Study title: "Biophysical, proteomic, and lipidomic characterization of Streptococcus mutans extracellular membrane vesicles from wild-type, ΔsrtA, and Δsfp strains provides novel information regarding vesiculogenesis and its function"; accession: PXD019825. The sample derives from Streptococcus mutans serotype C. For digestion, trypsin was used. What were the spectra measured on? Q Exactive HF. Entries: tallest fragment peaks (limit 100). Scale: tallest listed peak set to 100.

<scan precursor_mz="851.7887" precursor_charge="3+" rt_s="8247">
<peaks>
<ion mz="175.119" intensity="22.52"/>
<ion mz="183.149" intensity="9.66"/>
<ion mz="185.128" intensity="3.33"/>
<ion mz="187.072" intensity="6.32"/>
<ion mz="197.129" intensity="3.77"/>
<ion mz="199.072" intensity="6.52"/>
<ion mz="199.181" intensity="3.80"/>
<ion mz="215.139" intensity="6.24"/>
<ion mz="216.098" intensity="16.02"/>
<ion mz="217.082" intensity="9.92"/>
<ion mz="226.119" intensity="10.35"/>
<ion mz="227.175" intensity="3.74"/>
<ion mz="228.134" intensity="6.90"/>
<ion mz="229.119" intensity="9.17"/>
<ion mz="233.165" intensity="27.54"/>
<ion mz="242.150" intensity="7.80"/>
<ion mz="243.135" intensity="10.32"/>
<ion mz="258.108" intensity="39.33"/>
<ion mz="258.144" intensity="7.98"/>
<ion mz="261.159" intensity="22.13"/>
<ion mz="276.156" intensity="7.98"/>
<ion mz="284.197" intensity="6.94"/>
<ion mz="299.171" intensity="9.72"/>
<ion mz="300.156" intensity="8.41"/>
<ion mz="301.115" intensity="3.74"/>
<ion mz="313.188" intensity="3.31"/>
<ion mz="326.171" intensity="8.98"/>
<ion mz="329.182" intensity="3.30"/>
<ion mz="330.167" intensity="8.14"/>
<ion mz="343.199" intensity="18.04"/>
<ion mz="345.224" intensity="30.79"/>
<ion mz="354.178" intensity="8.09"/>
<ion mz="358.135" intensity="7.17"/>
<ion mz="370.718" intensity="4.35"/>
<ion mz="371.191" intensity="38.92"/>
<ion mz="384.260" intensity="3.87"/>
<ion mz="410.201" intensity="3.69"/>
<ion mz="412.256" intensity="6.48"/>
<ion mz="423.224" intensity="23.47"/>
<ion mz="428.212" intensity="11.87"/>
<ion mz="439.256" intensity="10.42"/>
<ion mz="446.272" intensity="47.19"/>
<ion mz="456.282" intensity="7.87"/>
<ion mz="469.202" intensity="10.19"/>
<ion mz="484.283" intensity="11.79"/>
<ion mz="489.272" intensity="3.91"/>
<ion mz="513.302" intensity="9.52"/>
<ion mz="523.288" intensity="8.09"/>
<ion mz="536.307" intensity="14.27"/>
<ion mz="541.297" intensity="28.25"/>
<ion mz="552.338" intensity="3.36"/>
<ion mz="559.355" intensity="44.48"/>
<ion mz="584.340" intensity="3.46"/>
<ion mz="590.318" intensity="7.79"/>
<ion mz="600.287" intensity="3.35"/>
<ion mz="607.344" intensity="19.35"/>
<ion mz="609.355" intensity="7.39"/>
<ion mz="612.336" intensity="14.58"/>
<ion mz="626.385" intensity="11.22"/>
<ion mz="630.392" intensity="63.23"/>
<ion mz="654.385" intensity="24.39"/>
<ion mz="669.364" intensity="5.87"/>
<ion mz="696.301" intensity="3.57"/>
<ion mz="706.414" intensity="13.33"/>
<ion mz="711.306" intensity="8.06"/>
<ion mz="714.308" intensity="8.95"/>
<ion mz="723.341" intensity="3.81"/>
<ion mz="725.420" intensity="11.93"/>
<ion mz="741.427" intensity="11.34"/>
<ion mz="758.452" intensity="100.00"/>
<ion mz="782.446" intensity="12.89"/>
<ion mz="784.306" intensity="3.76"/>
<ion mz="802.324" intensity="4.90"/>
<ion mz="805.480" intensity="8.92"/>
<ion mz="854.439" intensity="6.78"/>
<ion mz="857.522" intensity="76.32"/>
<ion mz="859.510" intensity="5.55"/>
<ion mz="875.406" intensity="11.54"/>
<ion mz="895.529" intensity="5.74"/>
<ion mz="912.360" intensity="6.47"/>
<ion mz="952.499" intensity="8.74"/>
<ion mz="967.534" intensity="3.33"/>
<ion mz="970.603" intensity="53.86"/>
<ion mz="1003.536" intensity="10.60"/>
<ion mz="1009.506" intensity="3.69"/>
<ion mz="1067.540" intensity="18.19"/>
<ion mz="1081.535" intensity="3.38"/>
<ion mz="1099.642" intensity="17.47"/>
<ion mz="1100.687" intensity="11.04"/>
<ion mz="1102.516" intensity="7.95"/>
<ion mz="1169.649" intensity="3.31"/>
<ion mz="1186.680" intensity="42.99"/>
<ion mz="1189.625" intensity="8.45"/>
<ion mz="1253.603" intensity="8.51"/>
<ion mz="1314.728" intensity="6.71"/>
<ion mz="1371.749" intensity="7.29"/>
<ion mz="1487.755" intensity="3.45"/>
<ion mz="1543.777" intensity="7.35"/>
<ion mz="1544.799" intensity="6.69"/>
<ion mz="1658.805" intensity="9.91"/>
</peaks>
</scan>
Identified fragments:
* 175.119 = y1
* 345.224 = y3
* 446.272 = y4
* 559.355 = y5
* 630.392 = y6
* 758.452 = y7
* 857.522 = y8
* 970.603 = y9
* 1099.642 = y10
* 1186.680 = y11
* 1314.728 = y12
* 1371.749 = y13
* 258.108 = b3
* 371.191 = b4
* 484.283 = b5
* 541.297 = b6
* 654.385 = b7
* 725.420 = b8
* 782.446 = b9
* 895.529 = b10
* 741.427 = y7-NH3
* 370.718 = y7-H2O++
* 1169.649 = y11-NH3
* 523.288 = b6-H2O
* 343.199 = a4
* 456.282 = a5
* 513.302 = a6
* 626.385 = a7
* 185.128 = int(IA)
* 187.072 = int(GE)
* 197.129 = int(IT-H2O)
* 199.072 = int(SE-H2O)
* 199.181 = int(II-CO)
* 215.139 = int(IT)
* 216.098 = int(QS)
* 217.082 = int(SE)
* 227.175 = int(II)
* 228.134 = int(VQ)
* 229.119 = int(ID)
* 242.150 = int(GIA)
* 243.135 = int(EI)
* 284.197 = int(IIG)
* 299.171 = int(VQA)
* 300.156 = int(GEI)
* 301.115 = int(N[+0.9840]GQ)
* 313.188 = int(QAI)
* 330.167 = int(SEL)
* 358.135 = int(GN[+0.9840]GQ)
* 412.256 = int(LVQA)
Candidate: AGEIIGIAGIDGN[+0.9840]GQSELVQAITGLR (90%)
Theoretical neutral mass: 2552.3446 Da
Precursor mass error: -0.1 ppm
Intensity explained: 67%
Backbone bonds with an ion: 20 of 25
Protein: ABC transporter ATP-binding protein (IGS65_002670, A0AAX1K4I4)
Measured neutral mass: 2552.344 Da
Residues the ladder does not order: A1-E3, D11-N13, G24-L25